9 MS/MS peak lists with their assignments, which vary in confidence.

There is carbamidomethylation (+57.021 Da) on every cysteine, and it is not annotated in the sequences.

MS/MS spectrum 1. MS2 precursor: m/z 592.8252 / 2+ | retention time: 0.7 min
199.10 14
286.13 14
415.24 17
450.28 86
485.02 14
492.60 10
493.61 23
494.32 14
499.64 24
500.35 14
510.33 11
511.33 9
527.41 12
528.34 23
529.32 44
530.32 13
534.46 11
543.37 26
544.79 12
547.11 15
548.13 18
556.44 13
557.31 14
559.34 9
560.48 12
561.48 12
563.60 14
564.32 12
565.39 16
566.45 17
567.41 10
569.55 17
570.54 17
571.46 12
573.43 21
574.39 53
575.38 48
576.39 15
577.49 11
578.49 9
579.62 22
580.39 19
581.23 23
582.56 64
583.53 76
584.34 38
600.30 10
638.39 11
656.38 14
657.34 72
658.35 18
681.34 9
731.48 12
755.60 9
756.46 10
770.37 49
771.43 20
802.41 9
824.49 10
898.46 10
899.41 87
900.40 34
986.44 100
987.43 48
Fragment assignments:
- 986.44: y(10)
- 583.53: precursor-H2O++
- 657.34: y(7)
- 770.37: y(8)
- 987.43: y(10) isotope
- 529.32: y(5)
- 543.37: y(11)++
- 528.34: b(5)
- 771.43: y(8) isotope
- 658.35: y(7) isotope
- 415.24: b(4)
- 199.10: b(2)
- 286.13: a(3)
- 656.38: b(7)
- 500.35: a(5)
- 530.32: y(5) isotope
- 510.33: b(5)-H2O
- 638.39: b(7)-H2O
- 600.30: y(6)
First choice: VVN(deam)TLGAPIDGK (95%)
Cleavages seen: 6 of 11; Order not fixed by the main ion series: N3-T4, P8-K12

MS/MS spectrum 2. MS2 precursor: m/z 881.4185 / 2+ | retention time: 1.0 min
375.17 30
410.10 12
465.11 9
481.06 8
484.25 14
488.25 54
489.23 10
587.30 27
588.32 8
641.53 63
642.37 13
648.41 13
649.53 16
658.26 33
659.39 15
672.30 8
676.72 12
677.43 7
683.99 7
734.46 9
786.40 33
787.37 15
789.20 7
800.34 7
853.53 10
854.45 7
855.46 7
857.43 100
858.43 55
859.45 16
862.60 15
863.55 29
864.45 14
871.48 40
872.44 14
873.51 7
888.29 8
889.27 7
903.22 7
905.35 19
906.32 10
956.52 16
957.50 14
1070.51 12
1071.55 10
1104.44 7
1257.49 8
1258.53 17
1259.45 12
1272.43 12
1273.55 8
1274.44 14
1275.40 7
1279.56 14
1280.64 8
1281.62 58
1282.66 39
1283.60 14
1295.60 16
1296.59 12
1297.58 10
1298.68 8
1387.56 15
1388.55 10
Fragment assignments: no ion series assigned
First choice: unassigned

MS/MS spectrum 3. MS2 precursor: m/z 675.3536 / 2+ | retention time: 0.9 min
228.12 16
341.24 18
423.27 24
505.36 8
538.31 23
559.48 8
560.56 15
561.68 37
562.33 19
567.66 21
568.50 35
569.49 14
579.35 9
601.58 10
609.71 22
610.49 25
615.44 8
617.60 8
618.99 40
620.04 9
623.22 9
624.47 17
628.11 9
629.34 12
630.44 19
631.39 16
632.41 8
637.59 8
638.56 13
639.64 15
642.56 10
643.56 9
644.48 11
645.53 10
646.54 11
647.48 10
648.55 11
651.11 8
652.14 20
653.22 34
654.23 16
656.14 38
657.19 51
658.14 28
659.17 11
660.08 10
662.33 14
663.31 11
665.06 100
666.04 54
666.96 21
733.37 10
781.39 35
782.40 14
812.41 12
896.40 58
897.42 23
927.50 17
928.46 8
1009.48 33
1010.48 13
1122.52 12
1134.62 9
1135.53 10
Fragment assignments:
- 896.40: y(7)
- 618.99: y(10)++
- 561.68: y(9)++
- 781.39: y(6)
- 653.22: y(5)
- 1009.48: y(8)
- 423.27: y(3)
- 538.31: y(4)
- 897.42: y(7) isotope
- 341.24: b(3)
- 927.50: b(8)
- 228.12: b(2)
- 654.23: y(5) isotope
- 782.40: y(6) isotope
- 1010.48: y(8) isotope
- 812.41: b(7)
- 1122.52: y(9)
- 505.36: y(8)++
- 928.46: b(8) isotope
First choice: INLLDKN(deam)DFTR (99%)
Cleavages seen: 8 of 10; Order not fixed by the main ion series: F9-R11

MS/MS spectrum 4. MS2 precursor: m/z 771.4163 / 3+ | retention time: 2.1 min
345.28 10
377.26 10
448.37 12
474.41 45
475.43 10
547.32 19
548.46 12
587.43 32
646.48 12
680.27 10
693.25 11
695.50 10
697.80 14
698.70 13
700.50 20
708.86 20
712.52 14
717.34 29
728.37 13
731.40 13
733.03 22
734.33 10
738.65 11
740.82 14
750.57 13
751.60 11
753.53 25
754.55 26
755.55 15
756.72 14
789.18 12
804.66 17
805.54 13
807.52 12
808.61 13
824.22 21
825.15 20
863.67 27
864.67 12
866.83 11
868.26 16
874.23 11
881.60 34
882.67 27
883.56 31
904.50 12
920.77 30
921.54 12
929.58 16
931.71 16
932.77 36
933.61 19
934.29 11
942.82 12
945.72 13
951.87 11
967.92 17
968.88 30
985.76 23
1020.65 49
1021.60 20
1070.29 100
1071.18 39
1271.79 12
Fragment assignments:
- 932.77: b(19)++
- 587.43: y(12)++
- 883.56: b(18)++
- 968.88: b(20)++
- 717.34: y(7)
- 753.53: b(7)
- 547.32: y(5)
- 646.48: y(6)
- 448.37: y(4)
- 377.26: y(3)
First choice: (ac)-QAIVAEVSEVAKGALSAVVADSR (85%)
Cleavages seen: 7 of 22; Order not fixed by the main ion series: Q1-V7, S8-A11, K12-S16, D21-R23

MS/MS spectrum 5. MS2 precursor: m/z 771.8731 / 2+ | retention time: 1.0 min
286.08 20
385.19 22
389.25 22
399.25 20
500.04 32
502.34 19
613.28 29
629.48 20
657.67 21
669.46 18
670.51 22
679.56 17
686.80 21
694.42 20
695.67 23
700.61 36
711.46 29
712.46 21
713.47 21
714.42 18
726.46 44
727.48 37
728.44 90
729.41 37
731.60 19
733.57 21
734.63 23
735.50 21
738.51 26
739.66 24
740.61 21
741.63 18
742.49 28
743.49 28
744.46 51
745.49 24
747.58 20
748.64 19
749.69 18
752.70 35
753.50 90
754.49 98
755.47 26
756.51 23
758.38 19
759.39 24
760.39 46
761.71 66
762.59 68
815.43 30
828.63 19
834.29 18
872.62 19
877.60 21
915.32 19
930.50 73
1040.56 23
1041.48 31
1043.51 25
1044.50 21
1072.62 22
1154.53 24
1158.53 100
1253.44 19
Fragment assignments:
- 1158.53: y(11)
- 728.44: b(7)
- 930.50: y(9)
- 762.59: precursor-H2O++
- 744.46: y(7)
- 729.41: b(7) isotope
- 1041.48: b(11)
- 815.43: y(8)
- 613.28: b(6)
- 1043.51: y(10)
- 1154.53: b(12)
- 745.49: y(7) isotope
- 389.25: y(3)
- 385.19: b(4)
- 286.08: b(3)
- 629.48: y(12)++
- 502.34: y(4)
First choice: (ac)-DAGVDIDAGNALVDR (75%)

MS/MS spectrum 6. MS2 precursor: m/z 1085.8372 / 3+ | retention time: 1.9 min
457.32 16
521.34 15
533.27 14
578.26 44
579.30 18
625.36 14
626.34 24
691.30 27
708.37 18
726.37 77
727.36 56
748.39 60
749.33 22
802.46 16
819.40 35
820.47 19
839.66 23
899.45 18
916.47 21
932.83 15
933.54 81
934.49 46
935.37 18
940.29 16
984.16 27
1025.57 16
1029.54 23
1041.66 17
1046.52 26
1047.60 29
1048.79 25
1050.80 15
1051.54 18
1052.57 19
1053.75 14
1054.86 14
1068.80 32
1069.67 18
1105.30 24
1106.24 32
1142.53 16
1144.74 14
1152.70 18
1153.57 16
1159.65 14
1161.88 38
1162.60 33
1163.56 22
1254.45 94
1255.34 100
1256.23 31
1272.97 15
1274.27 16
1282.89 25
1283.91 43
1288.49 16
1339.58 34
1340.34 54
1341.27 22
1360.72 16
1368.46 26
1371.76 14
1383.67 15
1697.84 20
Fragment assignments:
- 1254.45: b(26)++
- 933.54: y(10)
- 726.37: b(8)
- 748.39: y(8)
- 934.49: y(10) isotope
- 578.26: y(6)
- 1161.88: b(24)++
- 819.40: y(9)
- 1339.58: b(28)++
- 691.30: y(7)
- 1368.46: b(29)++
- 1046.52: y(11)
- 1029.54: y(11)-NH3
- 749.33: y(8) isotope
- 916.47: y(10)-NH3
- 820.47: y(9) isotope
- 1152.70: b(12)
- 1051.54: b(11)
- 708.37: b(8)-H2O
- 579.30: y(6) isotope
- 1274.27: b(27)-H2O++
- 1153.57: b(12) isotope
- 457.32: b(5)
- 802.46: y(9)-NH3
- 1142.53: y(12)-NH3
- 521.34: y(5)
- 625.36: b(7)
- 1159.65: y(12)
First choice: AAGEQPATPQ(deam)VTAEDASASLAELLNAGLGGSDNE (70%); AAGEQ(deam)PATPQVTAEDASASLAELLNAGLGGSDNE (10%)
The doubt is over which residue is modified.

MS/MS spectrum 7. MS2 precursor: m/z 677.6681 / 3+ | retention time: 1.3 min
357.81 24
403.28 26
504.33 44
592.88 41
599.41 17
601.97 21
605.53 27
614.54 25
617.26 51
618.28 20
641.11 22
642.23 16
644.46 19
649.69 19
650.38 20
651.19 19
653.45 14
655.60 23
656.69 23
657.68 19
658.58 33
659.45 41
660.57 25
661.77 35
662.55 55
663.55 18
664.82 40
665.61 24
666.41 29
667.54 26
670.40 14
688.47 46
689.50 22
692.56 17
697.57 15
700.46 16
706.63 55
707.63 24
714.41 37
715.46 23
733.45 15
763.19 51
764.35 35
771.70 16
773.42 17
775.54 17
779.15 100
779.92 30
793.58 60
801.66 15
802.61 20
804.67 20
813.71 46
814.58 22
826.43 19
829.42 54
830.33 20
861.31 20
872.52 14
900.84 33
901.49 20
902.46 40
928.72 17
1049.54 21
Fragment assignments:
- 829.42: y(7)
- 617.26: y(5)
- 592.88: b(11)-H2O++
- 714.41: y(6)
- 601.97: b(11)++
- 830.33: y(7) isotope
- 618.28: y(5) isotope
- 599.41: y(5)-H2O or y(11)-H2O++
- 872.52: b(16)++
First choice: LVIEMETN(deam)GTIDPEEAIR (55%)

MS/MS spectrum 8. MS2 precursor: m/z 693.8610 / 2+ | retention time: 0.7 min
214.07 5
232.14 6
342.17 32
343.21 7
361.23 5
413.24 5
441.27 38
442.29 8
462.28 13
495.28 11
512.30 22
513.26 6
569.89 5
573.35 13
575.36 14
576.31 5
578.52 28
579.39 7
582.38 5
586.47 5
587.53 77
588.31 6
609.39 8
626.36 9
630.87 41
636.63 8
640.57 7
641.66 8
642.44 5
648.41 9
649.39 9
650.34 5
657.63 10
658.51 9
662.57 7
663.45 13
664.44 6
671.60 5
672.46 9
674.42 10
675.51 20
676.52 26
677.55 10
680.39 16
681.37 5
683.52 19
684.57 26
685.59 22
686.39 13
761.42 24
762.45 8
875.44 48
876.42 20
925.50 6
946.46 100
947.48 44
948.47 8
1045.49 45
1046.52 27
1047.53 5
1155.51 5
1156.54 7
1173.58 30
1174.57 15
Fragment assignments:
- 946.46: y(9)
- 587.53: y(11)++
- 875.44: y(8)
- 1045.49: y(10)
- 947.48: y(9) isotope
- 441.27: b(4)
- 342.17: b(3)
- 1173.58: y(11)
- 1046.52: y(10) isotope
- 761.42: y(7)
- 512.30: b(5)
- 876.42: y(8) isotope
- 680.39: b(7)-NH3
- 1174.57: y(11) isotope
- 575.36: y(5)
- 462.28: y(4)
- 495.28: b(5)-NH3
- 626.36: b(6)
- 442.29: b(4) isotope
- 762.45: y(7) isotope
- 609.39: b(6)-NH3
- 1156.54: y(11)-NH3
- 513.26: b(5) isotope
- 925.50: b(9)
- 681.37: b(7)-NH3 isotope
- 214.07: b(2)
- 576.31: y(5) isotope
- 1155.51: y(11)-H2O
- 413.24: a(4)
- 361.23: y(3)
First choice: NVQVANADLTE(me)AK (65%); NVQVANADLTEAK(me) (10%)
The doubt is over which residue is modified.

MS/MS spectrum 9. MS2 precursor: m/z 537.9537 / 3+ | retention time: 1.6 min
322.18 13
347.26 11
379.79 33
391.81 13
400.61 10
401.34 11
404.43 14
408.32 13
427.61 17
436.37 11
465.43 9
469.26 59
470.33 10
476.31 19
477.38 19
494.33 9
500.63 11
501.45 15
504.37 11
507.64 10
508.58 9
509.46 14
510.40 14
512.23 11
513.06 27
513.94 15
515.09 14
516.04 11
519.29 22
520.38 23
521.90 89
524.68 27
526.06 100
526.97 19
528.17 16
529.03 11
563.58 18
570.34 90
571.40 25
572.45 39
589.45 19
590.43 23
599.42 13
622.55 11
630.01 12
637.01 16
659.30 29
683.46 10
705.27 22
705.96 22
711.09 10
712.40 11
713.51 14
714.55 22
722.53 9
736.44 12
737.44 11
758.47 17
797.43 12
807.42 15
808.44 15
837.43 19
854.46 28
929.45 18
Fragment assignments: no ion series assigned
First choice: none found

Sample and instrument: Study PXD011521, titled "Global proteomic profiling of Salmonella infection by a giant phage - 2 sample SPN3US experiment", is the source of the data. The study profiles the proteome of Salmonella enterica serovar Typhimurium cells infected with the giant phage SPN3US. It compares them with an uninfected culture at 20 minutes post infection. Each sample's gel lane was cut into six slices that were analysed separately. Digestion was done with trypsin. The instrument in this experiment was LTQ Orbitrap Velos. Low-resolution MS/MS; allow 0.5 m/z on fragment masses.